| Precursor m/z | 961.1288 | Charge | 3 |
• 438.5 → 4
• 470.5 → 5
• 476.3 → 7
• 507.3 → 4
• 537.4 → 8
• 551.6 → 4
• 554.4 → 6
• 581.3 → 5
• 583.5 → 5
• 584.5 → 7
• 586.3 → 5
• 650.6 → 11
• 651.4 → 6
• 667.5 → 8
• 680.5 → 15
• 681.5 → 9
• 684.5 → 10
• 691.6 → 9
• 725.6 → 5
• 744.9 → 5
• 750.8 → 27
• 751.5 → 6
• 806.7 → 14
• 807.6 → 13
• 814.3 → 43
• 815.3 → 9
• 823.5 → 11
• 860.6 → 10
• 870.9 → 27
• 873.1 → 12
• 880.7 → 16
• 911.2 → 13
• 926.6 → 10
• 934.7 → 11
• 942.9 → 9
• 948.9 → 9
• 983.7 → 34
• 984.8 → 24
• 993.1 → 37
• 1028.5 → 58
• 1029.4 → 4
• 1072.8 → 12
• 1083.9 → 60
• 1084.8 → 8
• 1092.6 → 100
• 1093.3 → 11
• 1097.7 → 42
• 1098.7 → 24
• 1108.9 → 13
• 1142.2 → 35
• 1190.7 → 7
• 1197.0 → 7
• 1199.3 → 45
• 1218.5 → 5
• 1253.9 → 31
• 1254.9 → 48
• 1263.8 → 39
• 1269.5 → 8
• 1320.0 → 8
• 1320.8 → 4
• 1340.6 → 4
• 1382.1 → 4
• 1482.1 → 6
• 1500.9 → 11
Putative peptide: EIIENVQADELPTEESDDLK(+8)EYQR(+10) - 99%
PTMs: a heavy SILAC label on K20 and a heavy SILAC label on R24
Chemical formula: C109[13C]12H191N25[15N]6O49
Precursor error: +0.5 ppm
Explained intensity: 45%
Bonds covered: 11 of 23
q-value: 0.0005
From protein: Dynamin N-terminal domain-containing protein (NWMN_1351, A0A0H3KGG7)
Stretches of unproven order: E1-I2, D9-E10, P12-E15, S16-E21, Y22-R24
Interpreted peaks:
| m/z | ion |
|---|---|
| 476.3 | y3+ |
| 586.3 | y9++ |
| 667.5 | b12-H2O++ |
| 814.3 | y13++ |
| 870.9 | y14++ |
| 880.7 | y22+++ |
| 926.6 | y15-H2O++ |
| 993.1 | y16++ |
| 1028.5 | y17++ |
| 1092.6 | y18++ |
| 1142.2 | y19++ |
| 1199.3 | y20++ |
| 1254.9 | b11+ or y21-H2O++ |
| 1263.8 | y21++ |
| 1320.0 | y22++ |

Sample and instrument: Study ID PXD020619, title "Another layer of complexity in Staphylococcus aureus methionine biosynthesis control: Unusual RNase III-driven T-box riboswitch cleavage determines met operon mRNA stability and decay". Taxon: Staphylococcus aureus subsp. aureus str. Newman. Conditions of this sample: strain: Newman; material: cells; medium: chemically defined medium without methionine; treatment: methionine addition after methionine deprivation; dose: 10 mM methionine. Protease used: trypsin. Fragment tolerance: 0.5 m/z.